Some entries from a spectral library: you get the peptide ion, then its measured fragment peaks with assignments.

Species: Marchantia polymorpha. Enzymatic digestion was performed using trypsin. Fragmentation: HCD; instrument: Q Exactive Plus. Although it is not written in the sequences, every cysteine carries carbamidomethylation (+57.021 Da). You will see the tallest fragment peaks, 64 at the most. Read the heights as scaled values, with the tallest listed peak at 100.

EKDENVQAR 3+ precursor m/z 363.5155
101.071 11 imm(Q)
102.055 10 a1
104.071 8
112.087 6 imm(R-NH3)
114.066 5
115.087 5
116.071 8
120.081 16
122.081 14
129.102 20
134.081 6
141.103 5
147.113 21
155.080 6
158.092 22 y1-NH3
161.092 6
169.097 7
175.119 86 y1
189.086 7
210.649 5
214.087 9
221.087 6
222.122 6
229.129 9 y2-NH3
237.145 5 y4²⁺
240.134 14 b2-H2O
245.076 8 internal DE
246.116 5
246.155 68 y2
246.179 7
250.113 23
251.046 70
251.071 5
259.105 7
268.111 5
308.640 13
314.207 5
317.645 29
319.172 9
326.650 16
331.173 5
337.150 11
339.178 5
346.170 8
355.161 20 b3-H2O
356.204 7 y3-H2O
357.187 54 y3-NH3
374.214 100 y3
384.200 7
431.236 5
466.190 8
473.283 15 y4
473.707 5
483.267 7
484.202 10 b4-H2O
502.216 6 b4
580.242 5
581.220 13
598.248 10 b5-H2O
599.237 8
616.256 10 b5
683.219 5
697.314 10 b6-H2O
1067.601 5
ID confidence: 99%